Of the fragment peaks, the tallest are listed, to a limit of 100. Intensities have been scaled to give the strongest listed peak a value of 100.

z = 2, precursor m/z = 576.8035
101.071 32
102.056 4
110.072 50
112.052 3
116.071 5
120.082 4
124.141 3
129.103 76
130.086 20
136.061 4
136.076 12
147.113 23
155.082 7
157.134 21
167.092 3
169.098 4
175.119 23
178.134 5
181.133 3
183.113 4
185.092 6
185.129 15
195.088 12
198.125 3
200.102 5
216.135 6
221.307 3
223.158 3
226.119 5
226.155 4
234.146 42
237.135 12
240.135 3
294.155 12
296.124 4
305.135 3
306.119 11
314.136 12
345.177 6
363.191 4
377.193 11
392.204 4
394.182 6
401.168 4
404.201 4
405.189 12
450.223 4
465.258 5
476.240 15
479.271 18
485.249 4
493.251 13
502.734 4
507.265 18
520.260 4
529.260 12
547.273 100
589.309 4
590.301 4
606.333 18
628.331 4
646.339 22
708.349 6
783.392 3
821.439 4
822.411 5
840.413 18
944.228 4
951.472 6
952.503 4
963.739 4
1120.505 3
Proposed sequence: LAQGHVPSESK [confident]
Modified residues: none
Elemental formula: C49H81N15O17
Calculated mass: 1151.5935 Da
Mass error: -0.9 ppm
Intensity explained: 75%
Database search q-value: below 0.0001
Protein match: Stromal membrane-associated protein (NCU03890, Q7RZD7)
Residues: 102-112
Organism: Neurospora crassa
Residues the ladder does not order: none
Fragment annotation:
y_5	547.27
y_1-H2O	129.10
immonium H	110.07
y_2	234.15
immonium Q	101.07
y_1	147.11
y_6	646.34
a_2	157.13
y_1-NH3	130.09
b_5	507.27
a_5	479.27
b_6	606.33
y_8	840.41
b_2	185.13
internal GH	195.09
internal HV	237.14
internal PSE	314.14
internal GHV	294.16
y_5-H2O	529.26
y_9-NH3	951.47
internal AQGH	394.18
internal PS	185.09
y_3-H2O	345.18
y_2-H2O	216.14
internal AQ	200.10
y_8-H2O	822.41
internal PSES	401.17
internal PSE-H2O	296.12
immonium E	102.06
y_10 2+	520.26
y_4	450.22
y_7 2+	392.20
y_3	363.19
y_6-H2O	628.33
b_6-NH3	589.31
y_7	783.39
internal GH-CO	167.09

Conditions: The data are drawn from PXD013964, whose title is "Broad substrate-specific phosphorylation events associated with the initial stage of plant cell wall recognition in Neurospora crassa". Species of origin: Neurospora crassa. Sample conditions: strain: FGSC 2489; genotype: wild type; medium: Vogel's salts, pre-grown on 2% sucrose; treatment: D-galacturonic acid + L-rhamnose; dose: 1 mM each; time: 2 minute. The protease here was trypsin. Data were collected on Q Exactive.